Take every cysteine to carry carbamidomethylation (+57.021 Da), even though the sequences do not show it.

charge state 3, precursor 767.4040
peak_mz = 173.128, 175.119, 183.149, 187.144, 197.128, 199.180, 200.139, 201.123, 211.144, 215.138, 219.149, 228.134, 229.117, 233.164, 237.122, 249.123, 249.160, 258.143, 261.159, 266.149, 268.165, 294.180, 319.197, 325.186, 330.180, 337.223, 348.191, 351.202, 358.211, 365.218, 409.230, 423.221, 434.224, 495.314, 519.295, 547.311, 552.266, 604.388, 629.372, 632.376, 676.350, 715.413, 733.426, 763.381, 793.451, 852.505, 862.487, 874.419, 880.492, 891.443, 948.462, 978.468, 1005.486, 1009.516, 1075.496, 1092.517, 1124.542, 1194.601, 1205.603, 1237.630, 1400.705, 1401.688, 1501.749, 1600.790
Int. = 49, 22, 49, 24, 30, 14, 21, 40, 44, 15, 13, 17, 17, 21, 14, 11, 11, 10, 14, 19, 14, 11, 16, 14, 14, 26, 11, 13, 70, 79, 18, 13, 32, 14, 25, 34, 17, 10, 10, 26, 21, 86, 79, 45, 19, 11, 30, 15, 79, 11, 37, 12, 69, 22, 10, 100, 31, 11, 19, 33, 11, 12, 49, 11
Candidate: LTQPIFVTYLDTDKIEFEK
Chance of being right: 99%
Elemental formula: C108H166N22O33
Calculated mass: 2299.1988 Da
Intensity explained: 18%
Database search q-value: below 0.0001
Protein match: ANK_REP_REGION domain-containing protein (A0A3Q0KJ74)
Order taken from the database: L1-T2, Q3-F6, T12-D13, K14-I15, F17-K19
Assigned peaks: 423.221 = y3 | 552.266 = y4 | 793.451 = y6 | 1009.516 = y8 | 1124.542 = y9 | 1237.630 = y10 | 1400.705 = y11 | 1501.749 = y12 | 1600.790 = y13 | 215.138 = b2 | 258.143 = y2-H2O | 891.443 = y7-NH3 | 197.128 = b2-H2O | 325.186 = b3-H2O | 187.144 = a2

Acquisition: The biological source of the sample is Schistosoma mansoni. Recorded for this sample: material: male head; time: adult, 45 days after mouse infection; sex: male. The sample was digested using trypsin.